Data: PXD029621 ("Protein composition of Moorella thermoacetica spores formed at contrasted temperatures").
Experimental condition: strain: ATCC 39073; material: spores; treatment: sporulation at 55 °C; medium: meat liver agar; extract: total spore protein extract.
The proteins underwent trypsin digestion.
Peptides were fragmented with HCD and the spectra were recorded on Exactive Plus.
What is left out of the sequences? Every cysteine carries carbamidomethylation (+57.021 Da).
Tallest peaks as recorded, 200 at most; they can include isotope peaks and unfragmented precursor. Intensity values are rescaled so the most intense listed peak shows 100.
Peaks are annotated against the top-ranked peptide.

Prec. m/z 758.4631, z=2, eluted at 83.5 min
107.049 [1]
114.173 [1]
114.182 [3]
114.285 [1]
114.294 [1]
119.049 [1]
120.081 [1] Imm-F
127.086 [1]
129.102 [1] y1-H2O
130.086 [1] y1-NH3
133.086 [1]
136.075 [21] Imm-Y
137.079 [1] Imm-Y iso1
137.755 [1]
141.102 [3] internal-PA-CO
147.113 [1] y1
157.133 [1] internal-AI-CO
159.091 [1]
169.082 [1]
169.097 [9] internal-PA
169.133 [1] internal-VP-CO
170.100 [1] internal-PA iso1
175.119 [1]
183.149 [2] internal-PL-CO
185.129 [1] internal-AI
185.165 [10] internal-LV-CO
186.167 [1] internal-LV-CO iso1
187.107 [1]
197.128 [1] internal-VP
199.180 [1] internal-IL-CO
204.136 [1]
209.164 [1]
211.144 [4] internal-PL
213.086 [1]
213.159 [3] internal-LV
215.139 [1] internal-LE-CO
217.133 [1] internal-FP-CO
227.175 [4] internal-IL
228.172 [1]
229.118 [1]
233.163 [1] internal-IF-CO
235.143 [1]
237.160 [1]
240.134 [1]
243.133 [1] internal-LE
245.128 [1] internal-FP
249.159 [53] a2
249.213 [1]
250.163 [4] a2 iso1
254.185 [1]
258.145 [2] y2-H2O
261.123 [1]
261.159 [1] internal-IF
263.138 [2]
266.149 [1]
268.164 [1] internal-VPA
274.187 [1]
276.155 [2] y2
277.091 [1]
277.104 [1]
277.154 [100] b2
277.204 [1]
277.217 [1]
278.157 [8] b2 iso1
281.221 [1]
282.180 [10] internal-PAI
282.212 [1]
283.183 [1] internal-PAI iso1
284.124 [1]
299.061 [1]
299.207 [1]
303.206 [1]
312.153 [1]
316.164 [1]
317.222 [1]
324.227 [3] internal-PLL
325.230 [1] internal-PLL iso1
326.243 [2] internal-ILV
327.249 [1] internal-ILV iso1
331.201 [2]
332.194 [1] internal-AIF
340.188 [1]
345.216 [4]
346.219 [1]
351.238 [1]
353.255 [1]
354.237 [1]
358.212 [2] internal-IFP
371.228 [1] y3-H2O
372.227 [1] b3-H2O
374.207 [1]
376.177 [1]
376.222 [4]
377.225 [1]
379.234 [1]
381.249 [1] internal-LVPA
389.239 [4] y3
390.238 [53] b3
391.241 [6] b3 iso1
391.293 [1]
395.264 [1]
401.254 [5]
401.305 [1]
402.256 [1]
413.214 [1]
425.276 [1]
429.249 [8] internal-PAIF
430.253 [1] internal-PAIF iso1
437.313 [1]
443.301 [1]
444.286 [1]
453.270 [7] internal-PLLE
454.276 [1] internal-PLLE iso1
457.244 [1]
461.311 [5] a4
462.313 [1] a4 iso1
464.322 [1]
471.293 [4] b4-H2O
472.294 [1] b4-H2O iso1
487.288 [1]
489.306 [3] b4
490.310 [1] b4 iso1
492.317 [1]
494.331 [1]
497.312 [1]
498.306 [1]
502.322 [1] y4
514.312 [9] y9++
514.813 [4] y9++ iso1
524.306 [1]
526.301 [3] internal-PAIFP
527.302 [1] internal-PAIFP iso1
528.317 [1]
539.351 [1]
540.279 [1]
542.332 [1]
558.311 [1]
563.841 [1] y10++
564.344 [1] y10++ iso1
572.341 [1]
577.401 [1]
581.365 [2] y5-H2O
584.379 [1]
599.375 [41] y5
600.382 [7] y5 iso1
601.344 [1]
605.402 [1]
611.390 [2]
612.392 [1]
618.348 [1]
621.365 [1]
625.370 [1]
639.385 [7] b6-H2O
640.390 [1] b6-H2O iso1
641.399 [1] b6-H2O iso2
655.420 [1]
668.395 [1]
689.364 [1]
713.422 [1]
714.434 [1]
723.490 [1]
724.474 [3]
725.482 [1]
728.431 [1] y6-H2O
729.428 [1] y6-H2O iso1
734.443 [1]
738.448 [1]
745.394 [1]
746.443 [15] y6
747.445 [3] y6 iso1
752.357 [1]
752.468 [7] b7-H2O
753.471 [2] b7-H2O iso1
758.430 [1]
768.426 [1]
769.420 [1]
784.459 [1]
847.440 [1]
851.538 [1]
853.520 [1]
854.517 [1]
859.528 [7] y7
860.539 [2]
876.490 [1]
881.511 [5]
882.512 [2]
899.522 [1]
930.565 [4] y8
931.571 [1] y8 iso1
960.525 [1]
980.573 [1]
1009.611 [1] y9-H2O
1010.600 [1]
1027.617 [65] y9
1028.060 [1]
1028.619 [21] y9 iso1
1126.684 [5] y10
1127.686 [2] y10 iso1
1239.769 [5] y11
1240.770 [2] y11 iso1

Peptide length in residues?
Length: 13 residues.

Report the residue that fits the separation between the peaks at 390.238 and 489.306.
They sit 99.068 apart, and that matches valine (V) (residue mass 99.068).

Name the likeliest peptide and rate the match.
1) YILVPAIFPLLEK (secure)